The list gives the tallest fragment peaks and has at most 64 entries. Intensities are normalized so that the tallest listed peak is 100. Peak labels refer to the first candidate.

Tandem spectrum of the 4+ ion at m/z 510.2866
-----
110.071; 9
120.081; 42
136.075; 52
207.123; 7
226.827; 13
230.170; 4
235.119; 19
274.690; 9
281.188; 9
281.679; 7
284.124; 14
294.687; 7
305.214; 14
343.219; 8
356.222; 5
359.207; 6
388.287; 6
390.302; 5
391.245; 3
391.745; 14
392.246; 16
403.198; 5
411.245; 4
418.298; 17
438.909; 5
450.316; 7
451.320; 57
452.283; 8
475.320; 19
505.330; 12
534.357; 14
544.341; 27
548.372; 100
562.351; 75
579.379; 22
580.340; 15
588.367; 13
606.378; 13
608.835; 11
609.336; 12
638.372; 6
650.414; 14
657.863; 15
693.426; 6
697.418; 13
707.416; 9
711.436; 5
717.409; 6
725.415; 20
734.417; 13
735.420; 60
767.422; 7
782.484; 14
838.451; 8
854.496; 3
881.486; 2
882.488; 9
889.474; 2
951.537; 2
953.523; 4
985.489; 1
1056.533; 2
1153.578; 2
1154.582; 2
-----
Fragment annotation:
| m/z | ion |
|---|---|
| 110.07 | imm H |
| 120.08 | imm F |
| 136.08 | imm Y |
| 207.12 | internal-PH-CO |
| 235.12 | internal-PH |
| 274.69 | y(2)^2 |
| 284.12 | internal-PAD |
| 305.21 | tag ion |
| 343.22 | y(3)^2 |
| 390.30 | a(1) |
| 391.75 | y(4)^2 |
| 418.30 | b(1) |
| 451.32 | y(1) |
| 475.32 | b(2) |
| 534.36 | a(3) |
| 544.34 | b(3)-H2O |
| 548.37 | y(2) |
| 562.35 | b(3) |
| 608.84 | y(8)^2 |
| 609.34 | y(8)^2+i |
| 697.42 | a(4) |
| 725.42 | b(4) |
| 782.48 | y(4) |
Peptide call: (tmtpro)-IGSYPADFTPHPK(tmtpro)
Posterior probability: 99%
Elemental formula: C83[13C]14H146N18[15N]4O25; Theoretical neutral mass: 2037.1181 Da; Backbone bonds with an ion: 9 of 12; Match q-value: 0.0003; Protein match: oxoglutarate dehydrogenase (succinyl-transferring) (sucA, Q6MJP2); Taxon: Bdellovibrio bacteriovorus; Neutral mass: 2037.117 Da
Likely interfering peptide: (tmtpro)-FQLAENIHVR (3+, m/z 510.96): y(3) 411.25, b(2) 580.34, y(5) 638.37, b(3) 693.43, y(7) 838.45, y(8) 951.54

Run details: The material is from Bdellovibrio bacteriovorus HD100. The sample: strain: HD100 and K-12 MG1655; material: cell pellet; genotype: wild type; medium: Ca/HEPES buffer. Cleavage enzyme: trypsin. Spectrometer: Orbitrap Fusion Lumos.